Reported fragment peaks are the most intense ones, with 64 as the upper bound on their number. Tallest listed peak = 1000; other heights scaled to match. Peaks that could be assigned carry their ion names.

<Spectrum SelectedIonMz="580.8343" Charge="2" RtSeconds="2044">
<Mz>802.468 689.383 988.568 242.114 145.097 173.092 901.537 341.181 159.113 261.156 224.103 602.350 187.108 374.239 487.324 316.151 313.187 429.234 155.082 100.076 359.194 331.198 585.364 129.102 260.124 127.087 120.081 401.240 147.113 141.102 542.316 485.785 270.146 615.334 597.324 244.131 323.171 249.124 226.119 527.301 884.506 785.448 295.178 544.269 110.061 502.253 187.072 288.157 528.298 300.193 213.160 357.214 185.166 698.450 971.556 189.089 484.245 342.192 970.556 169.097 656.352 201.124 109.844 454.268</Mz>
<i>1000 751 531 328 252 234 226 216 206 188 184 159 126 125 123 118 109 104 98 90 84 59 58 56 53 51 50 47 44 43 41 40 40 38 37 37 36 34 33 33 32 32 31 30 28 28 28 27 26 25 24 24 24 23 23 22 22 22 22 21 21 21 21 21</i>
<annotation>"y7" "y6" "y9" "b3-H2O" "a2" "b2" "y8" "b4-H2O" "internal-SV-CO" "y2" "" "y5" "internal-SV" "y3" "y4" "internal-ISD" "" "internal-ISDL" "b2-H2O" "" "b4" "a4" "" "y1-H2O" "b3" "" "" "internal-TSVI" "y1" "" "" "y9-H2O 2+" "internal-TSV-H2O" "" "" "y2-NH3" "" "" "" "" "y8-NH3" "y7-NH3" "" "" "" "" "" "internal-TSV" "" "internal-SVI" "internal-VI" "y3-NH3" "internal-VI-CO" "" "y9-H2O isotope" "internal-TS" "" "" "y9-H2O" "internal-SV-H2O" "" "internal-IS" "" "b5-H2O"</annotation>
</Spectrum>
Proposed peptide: ATSVISDLLNK
Est. probability: 0.90
Modified residues: none
Theoretical neutral mass: 1159.6449 Da
Error: +7.9 ppm
Bond coverage: 9 of 10
Residues whose order the peaks leave open: A1-T2

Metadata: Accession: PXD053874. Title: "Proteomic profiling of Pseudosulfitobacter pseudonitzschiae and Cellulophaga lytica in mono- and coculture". Organisms in this study: Cellulophaga lytica and Pseudosulfitobacter pseudonitzschiae. The sample: material: cells from agar colonies; medium: RMAR agar (1.2% agar). The protease here was trypsin. MS/MS on Orbitrap Exploris 480, fragmentation by HCD.